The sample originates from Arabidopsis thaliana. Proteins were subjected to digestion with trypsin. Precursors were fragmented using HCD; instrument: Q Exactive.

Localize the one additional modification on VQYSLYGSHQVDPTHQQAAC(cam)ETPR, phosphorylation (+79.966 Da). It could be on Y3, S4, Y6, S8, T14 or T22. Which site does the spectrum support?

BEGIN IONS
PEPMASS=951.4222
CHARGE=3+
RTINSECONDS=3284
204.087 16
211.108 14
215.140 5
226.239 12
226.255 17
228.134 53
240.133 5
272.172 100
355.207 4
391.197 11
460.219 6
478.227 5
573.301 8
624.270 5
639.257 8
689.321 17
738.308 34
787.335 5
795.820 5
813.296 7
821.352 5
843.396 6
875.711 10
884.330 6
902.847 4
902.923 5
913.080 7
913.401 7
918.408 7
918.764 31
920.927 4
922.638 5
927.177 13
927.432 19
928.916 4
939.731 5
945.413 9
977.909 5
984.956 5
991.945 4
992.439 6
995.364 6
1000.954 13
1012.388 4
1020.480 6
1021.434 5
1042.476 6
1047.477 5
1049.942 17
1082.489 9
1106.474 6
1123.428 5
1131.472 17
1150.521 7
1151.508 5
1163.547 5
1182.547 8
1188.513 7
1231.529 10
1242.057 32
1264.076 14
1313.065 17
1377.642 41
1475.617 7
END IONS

It is T22, and not T14, that fits y10²⁺ at 639.257, y6 at 813.296 and y7 at 884.330. The fragment evidence, y10²⁺ at 639.257, y12²⁺ at 738.308 and y12 at 1475.617, agrees with T22 but not with S8. The modification must be on T22, not on Y6, to fit y10²⁺ at 639.257, y12²⁺ at 738.308 and y18²⁺ at 1049.942. T22 carries the modification: VQYSLYGSHQVDPTHQQAAC(cam)ET(ph)PR.

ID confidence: almost certain
Fragment matches: b2-NH3 211.108 | b2 228.134 | y2 272.172 | y3-H3PO4 355.207 | b3 391.197 | b4-H2O 460.219 | b4 478.227 | b5-H2O 573.301 | y10²⁺ 639.257 | b12²⁺ 689.321 | y12²⁺ 738.308 | y13²⁺ 795.820 | y6 813.296 | y21³⁺ 821.352 | y22³⁺ 875.711 | y7 884.330 | precursor-H3PO4³⁺ 918.764 | b16²⁺ 920.927 | y16-H3PO4²⁺ 928.916 | precursor-H2O³⁺ 945.413 | y16²⁺ 977.909 | b17²⁺ 984.956 | y8-NH3 995.364 | y18-H3PO4²⁺ 1000.954 | y8 1012.388 | b18²⁺ 1020.480 | y17²⁺ 1021.434 | y9-H3PO4 1042.476 | b19-NH3²⁺ 1047.477 | y18²⁺ 1049.942 | y19-H3PO4²⁺ 1082.489 | y9-NH3 1123.428 | y19²⁺ 1131.472 | b10 1163.547 | y21-H3PO4²⁺ 1182.547 | y21²⁺ 1231.529 | b22-H3PO4²⁺ 1242.057 | y22-H3PO4²⁺ 1264.076 | y22²⁺ 1313.065 | b12 1377.642 | y12 1475.617